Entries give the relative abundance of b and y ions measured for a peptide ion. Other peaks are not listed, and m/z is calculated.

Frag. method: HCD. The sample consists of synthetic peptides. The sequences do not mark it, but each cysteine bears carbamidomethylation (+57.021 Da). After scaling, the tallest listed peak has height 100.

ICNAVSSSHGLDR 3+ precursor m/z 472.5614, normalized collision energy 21
175.119 3 (y_1) / 274.122 26 (b_2) / 290.146 1 (y_2) / 299.159 2 (y_5(2+)) / 342.675 1 (y_6(2+)) /
386.191 1 (y_7(2+)) / 388.165 3 (b_3) / 429.707 9 (y_8(2+)) / 459.202 3 (b_4) / 460.251 4 (y_4) /
478.716 2 (b_9(2+)) / 479.241 17 (y_9(2+)) / 507.227 1 (b_10(2+)) / 514.760 15 (y_10(2+)) / 558.270 1 (b_5) /
563.769 2 (b_11(2+)) / 571.781 100 (y_11(2+)) / 597.310 2 (y_5) / 651.796 74 (y_12(2+)) / 684.342 2 (y_6) /
771.374 3 (y_7) / 858.406 10 (y_8) / 957.475 3 (y_9) / 1028.512 1 (y_10)

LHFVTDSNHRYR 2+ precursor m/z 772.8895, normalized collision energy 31
175.119 32 (y_1) / 251.150 100 (b_2) / 338.182 12 (y_2) / 398.219 70 (b_3) / 416.712 12 (y_6(2+)) /
497.287 18 (b_4) / 574.284 5 (y_9(2+)) / 598.335 4 (b_5) / 631.342 8 (y_4) / 647.818 34 (y_10(2+)) /
713.362 38 (b_6) / 716.347 28 (y_11(2+)) / 832.417 74 (y_6) / 914.437 4 (b_8) / 947.444 6 (y_7) /
1048.492 13 (y_8) / 1147.560 10 (y_9) / 1207.597 4 (b_10) / 1294.629 16 (y_10) / 1370.660 6 (b_11)

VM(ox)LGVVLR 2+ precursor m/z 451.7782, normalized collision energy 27
175.119 4 (y_1) / 247.111 40 (b_2) / 288.203 3 (y_2) / 328.726 1 (y_6(2+)) / 360.195 5 (b_3) /
387.271 8 (y_3) / 402.244 13 (y_7(2+)) / 417.217 3 (b_4) / 486.340 5 (y_4) / 516.285 1 (b_5) /
543.361 49 (y_5) / 615.353 1 (b_6) / 656.445 100 (y_6) / 803.481 11 (y_7)

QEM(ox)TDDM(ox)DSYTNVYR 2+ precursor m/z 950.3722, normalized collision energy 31
175.119 34 (y_1) / 258.108 23 (b_2) / 338.182 76 (y_2) / 405.144 13 (b_3) / 437.251 26 (y_3) /
551.294 51 (y_4) / 652.341 68 (y_5) / 815.405 45 (y_6) / 902.437 100 (y_7) / 1017.464 73 (y_8) /
1164.499 36 (y_9) / 1279.526 42 (y_10) / 1394.553 24 (y_11) / 1495.601 25 (y_12)

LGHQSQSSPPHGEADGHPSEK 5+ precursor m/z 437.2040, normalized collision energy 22
147.113 4 (y_1) / 230.624 18 (y_4(2+)) / 299.153 4 (y_5(2+)) / 308.172 5 (b_3) / 326.164 13 (b_6(2+)) /
327.664 33 (y_6(2+)) / 369.680 10 (b_7(2+)) / 413.196 3 (b_8(2+)) / 420.858 8 (y_12(3+)) / 453.209 100 (y_13(3+)) /
460.240 33 (y_4) / 482.220 31 (y_14(3+)) / 510.231 9 (b_15(3+)) / 511.231 61 (y_15(3+)) / 513.728 48 (y_10(2+)) /
523.262 6 (b_5) / 574.924 6 (b_17(3+)) / 582.257 7 (y_11(2+)) / 630.784 6 (y_12(2+)) / 651.321 5 (b_6) /
679.300 23 (b_20(3+)) / 679.310 23 (y_13(2+)) / 722.826 6 (y_14(2+)) / 766.342 4 (y_15(2+)) / 793.353 5 (b_16(2+))